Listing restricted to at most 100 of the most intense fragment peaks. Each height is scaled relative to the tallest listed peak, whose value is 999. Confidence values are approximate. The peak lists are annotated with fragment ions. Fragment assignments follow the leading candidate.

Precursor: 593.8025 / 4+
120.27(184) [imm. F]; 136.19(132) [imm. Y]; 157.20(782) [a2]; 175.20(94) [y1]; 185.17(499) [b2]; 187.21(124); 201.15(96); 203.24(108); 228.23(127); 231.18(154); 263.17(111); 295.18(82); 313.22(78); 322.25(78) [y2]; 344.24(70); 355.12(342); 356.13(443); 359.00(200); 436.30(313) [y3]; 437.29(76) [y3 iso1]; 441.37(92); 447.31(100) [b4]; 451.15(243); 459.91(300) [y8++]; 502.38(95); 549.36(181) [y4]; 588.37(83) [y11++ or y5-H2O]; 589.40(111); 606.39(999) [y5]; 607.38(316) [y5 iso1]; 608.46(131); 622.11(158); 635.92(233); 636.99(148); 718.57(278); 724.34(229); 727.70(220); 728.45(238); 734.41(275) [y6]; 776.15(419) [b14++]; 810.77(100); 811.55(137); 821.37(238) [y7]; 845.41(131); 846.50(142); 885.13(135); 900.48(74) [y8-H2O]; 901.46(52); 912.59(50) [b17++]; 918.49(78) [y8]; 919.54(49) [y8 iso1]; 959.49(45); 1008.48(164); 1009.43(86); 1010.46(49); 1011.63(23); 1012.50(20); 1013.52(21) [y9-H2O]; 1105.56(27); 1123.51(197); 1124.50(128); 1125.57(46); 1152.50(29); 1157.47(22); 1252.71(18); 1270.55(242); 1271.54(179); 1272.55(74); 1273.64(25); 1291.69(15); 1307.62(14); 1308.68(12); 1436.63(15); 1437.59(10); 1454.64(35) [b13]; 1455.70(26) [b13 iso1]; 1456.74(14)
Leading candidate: ALFDYDKTKDSGLPSQGLNFR
Confidence: firm
Precursor error: +0.0 ppm | Intensity explained: 46% | Backbone bonds with an ion: 10 of 20 | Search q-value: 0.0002 | Protein: Disks large homolog 1 (Dlg1, Q811D0) | Protein's organism: Mus musculus | Order not shown by the fragments: A1-L2, F3-D4, Y5-L13

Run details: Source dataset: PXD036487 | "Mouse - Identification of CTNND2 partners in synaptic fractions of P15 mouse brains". Source organism: Mus musculus. The sample: strain: Swiss; material: brain synaptic membrane fraction; time: postnatal day 15. The proteins underwent trypsin digestion. The fragmentation method was HCD, and the measurements were made on Orbitrap Fusion. Fragments were measured at unit resolution, so match them within 0.5 m/z.